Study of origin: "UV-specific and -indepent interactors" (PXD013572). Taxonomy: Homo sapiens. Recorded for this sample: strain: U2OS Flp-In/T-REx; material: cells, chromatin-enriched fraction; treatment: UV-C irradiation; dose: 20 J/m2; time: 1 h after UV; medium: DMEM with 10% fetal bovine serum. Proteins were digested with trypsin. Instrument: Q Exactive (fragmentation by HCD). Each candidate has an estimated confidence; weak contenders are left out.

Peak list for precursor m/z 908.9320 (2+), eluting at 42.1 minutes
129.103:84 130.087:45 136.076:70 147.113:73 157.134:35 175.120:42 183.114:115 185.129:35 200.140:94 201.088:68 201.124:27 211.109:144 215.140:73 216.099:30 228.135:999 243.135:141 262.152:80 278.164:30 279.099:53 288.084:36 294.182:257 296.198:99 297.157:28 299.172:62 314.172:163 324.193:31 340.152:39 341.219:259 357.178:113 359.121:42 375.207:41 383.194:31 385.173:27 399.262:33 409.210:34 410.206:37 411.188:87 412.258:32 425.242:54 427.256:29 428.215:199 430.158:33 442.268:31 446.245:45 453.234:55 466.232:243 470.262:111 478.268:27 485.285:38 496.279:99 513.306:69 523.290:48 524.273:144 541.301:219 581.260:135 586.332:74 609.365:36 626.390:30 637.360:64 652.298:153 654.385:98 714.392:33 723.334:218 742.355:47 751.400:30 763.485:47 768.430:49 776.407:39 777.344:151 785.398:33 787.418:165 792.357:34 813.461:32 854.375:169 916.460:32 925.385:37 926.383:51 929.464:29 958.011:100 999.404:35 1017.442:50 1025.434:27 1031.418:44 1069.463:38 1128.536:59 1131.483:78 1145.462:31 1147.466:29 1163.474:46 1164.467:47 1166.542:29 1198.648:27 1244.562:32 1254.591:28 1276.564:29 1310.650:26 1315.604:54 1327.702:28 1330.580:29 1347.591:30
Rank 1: LNLEAINYM[+31.9898]AADGDFK (very low, 35%)
Neutral mass: 1815.849 Da
Annotated peaks:
129.103	y1-H2O
130.087	y1-NH3
136.076	imm. Y
147.113	y1
157.134	internal AI-CO
185.129	internal AI
200.140	a2
201.088	internal EA
211.109	b2-NH3
215.140	internal LE-CO
228.135	b2
243.135	internal LE
288.084	internal DGD
294.182	y2
299.172	internal AIN
314.172	internal LEA
324.193	b3-NH3
341.219	b3
357.178	internal NLE
359.121	internal ADGD
409.210	y3
427.256	internal LEAI
428.215	internal NLEA
442.268	a4
453.234	b4-NH3
466.232	y4
470.262	b4
513.306	a5
523.290	b5-H2O
524.273	b5-NH3
541.301	b5
581.260	y5
626.390	a6
637.360	b6-NH3
652.298	y6
654.385	b6
723.334	y7
751.400	b7-NH3
768.430	b7
1031.418	y9-H2O
1145.462	y10-H2O
1163.474	y10
1276.564	y11
1330.580	y12-NH3
1347.591	y12